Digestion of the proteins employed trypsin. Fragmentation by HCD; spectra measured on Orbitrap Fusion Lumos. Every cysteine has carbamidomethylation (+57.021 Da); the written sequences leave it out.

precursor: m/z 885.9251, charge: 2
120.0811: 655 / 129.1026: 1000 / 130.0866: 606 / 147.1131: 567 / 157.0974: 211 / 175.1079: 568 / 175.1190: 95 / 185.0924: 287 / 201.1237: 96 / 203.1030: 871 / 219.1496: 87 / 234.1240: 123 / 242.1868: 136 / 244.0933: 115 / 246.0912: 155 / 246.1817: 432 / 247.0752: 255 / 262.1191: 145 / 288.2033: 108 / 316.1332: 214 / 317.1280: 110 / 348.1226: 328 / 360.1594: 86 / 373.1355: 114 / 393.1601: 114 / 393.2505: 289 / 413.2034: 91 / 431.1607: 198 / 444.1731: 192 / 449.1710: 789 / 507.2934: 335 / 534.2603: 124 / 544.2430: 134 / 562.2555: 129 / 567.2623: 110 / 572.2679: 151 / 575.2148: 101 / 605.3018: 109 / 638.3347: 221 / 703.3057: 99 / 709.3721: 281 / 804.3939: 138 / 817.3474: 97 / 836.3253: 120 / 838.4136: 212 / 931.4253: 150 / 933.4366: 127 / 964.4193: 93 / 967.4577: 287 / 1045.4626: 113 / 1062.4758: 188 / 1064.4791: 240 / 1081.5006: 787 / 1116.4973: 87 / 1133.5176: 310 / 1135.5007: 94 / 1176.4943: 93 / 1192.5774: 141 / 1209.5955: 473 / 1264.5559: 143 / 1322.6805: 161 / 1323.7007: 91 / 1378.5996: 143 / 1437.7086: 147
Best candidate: TTMDLKNEEAMNFVK
How sure: 99%
Other candidates: none found
Modified residues: none
Calculated monoisotopic mass: 1769.8328 Da
Mass error: +1.6 ppm
Intensity explained: 88%
Backbone bonds with an ion: 13 of 14
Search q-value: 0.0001
Stretches of unproven order: none
Marked peaks: {"immonium F": 120.0811, "y1-H2O": 129.1026, "y1-NH3": 130.0866, "y1": 147.1131, "a2": 175.1079, "b2-H2O": 185.0924, "b2": 203.1030, "internal NF-CO": 234.1240, "internal LK": 242.1868, "internal NE": 244.0933, "internal MN": 246.0912, "y2": 246.1817, "internal MD": 247.0752, "internal NF": 262.1191, "b3-H2O": 316.1332, "internal AMN": 317.1280, "internal TMD": 348.1226, "internal MDL": 360.1594, "internal NEE": 373.1355, "internal MNF": 393.1601, "y3": 393.2505, "b4-H2O": 431.1607, "internal NEEA": 444.1731, "b4": 449.1710, "y4": 507.2934, "a5": 534.2603, "b5-H2O": 544.2430, "b5": 562.2555, "b10²⁺": 567.2623, "y10²⁺": 605.3018, "y5": 638.3347, "y6": 709.3721, "b7": 804.3939, "y7": 838.4136, "b8": 933.4366, "y8": 967.4577, "b9-NH3": 1045.4626, "b9": 1062.4758, "y9-NH3": 1064.4791, "y9": 1081.5006, "b10-NH3": 1116.4973, "b10": 1133.5176, "y10-NH3": 1192.5774, "y10": 1209.5955, "b11": 1264.5559, "y11": 1322.6805, "b12": 1378.5996, "y12": 1437.7086}